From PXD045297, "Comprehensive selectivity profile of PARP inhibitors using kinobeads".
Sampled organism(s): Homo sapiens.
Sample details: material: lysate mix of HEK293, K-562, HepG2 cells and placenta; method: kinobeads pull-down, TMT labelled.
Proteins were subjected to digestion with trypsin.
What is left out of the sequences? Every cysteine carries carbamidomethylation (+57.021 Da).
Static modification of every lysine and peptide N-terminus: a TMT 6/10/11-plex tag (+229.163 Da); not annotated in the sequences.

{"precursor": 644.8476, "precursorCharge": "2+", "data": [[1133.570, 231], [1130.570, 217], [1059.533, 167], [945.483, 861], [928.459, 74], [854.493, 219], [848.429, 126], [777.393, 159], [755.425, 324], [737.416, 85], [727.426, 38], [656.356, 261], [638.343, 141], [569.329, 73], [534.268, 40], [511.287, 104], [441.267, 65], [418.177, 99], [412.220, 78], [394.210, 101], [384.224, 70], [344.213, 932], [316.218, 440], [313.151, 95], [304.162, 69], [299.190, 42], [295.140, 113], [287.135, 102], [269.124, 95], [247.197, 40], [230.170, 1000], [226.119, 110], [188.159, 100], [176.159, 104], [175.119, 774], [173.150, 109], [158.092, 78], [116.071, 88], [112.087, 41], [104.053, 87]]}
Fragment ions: imm. M (104.053); imm. R-NH3 (112.087); y1-NH3 (158.092); y1 (175.119); internal-PAG (226.119); cleaved tag (230.170); y2-NH3 (287.135); y2 (304.162); internal-PAGS (313.151); a1 (316.218); b1 (344.213); internal-PAGSV (412.220); y3-NH3 (418.177); b2 (441.267); internal-PAGSVV (511.287); y4 (534.268); b4 (569.329); b5-H2O (638.343); b5 (656.356); a6 (727.426); b6-H2O (737.416); b6 (755.425); y7 (777.393); y8 (848.429); b7 (854.493); y9-NH3 (928.459); y9 (945.483)
Likeliest peptide: NPAGSVVMER
Estimated probability: 0.99
Alternative assignments: none in contention
Modified residues: only the fixed ones
Share of listed intensity explained: 81%
Cleavages seen: 9 of 9
Protein's organism: Homo sapiens
Observed mass: 1287.681 Da
Residues whose order the peaks leave open: none